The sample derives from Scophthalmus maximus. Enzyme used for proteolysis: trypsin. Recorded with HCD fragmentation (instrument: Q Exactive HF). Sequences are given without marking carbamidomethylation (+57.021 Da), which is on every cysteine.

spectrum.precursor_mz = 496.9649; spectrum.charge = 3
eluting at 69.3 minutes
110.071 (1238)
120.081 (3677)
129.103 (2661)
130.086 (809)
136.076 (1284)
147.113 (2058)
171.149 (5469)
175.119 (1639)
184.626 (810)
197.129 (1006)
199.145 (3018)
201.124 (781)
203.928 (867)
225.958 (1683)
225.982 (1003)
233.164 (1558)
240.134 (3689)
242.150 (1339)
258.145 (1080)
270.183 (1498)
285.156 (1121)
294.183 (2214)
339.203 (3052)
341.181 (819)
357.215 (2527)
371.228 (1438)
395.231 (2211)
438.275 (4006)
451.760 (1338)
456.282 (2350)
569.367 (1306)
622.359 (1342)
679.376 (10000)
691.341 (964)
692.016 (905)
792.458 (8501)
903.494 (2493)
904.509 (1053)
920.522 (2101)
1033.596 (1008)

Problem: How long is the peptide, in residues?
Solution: The peptide is 14 residues long.

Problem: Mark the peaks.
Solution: 147.113 y1, 294.183 y2, 395.231 y3, 622.359 y5, 679.376 y6, 792.458 y7, 920.522 y8, 1033.596 y9, 199.145 b2, 270.183 b3, 357.215 b4, 456.282 b5, 569.367 b6, 129.103 y1-H2O, 130.086 y1-NH3, 903.494 y8-NH3, 451.760 y8-H2O^2, 339.203 b4-H2O, 438.275 b5-H2O, 171.149 a2, 240.134 VAS-H2O internal, 242.150 LQ internal, 258.145 VAS internal, 285.156 LGN internal, 371.228 ASVL internal, 120.081 immonium F

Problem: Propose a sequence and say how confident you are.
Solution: VVASVLQLGNLTFK, probability 0.99

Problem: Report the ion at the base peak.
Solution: The peak at m/z 679.376 is assigned to y6, which represents the last 6 residues (GNLTFK), charge 1+.

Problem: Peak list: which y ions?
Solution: y1, y2, y3, y5, y6, y7, y8 and y9.